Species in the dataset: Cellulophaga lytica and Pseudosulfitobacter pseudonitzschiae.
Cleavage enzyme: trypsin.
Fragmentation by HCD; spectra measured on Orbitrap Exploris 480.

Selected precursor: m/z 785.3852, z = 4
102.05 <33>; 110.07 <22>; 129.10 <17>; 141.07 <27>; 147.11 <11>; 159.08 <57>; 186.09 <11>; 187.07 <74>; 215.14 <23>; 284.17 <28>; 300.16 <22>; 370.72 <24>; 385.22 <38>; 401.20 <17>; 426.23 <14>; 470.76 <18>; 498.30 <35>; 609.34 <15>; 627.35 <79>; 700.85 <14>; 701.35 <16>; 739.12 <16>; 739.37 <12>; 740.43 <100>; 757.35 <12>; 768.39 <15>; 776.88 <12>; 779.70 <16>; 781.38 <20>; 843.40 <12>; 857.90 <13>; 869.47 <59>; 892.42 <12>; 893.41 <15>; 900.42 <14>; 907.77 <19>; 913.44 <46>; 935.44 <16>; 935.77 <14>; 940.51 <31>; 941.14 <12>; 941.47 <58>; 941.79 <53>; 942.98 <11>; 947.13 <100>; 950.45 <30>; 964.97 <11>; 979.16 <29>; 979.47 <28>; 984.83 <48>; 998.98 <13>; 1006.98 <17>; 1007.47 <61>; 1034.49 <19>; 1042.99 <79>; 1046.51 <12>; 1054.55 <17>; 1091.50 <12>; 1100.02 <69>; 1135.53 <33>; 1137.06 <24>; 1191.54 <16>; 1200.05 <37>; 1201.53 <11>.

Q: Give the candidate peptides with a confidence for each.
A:
- GEITSQNHGFAINREETEANAELEITHK (almost certain)

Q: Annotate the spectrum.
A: 102.05 -> immonium E, 110.07 -> immonium H, 129.10 -> y1-H2O, 147.11 -> y1, 159.08 -> a2, 186.09 -> AN internal, 187.07 -> b2, 215.14 -> IT internal, 284.17 -> y2, 300.16 -> b3, 370.72 -> y6++, 385.22 -> y3, 401.20 -> b4, 426.23 -> y7-H2O++, 470.76 -> y8++, 498.30 -> y4, 609.34 -> y5-H2O, 627.35 -> y5, 740.43 -> y6, 757.35 -> b21+++, 869.47 -> y7, 892.42 -> b16++, 913.44 -> y24+++, 940.51 -> y8, 947.13 -> y25+++, 984.83 -> y26+++, 1007.47 -> b18++, 1042.99 -> b19++, 1054.55 -> y9, 1091.50 -> b20-NH3++, 1100.02 -> b20++, 1135.53 -> b21++, 1191.54 -> b22-NH3++, 1200.05 -> b22++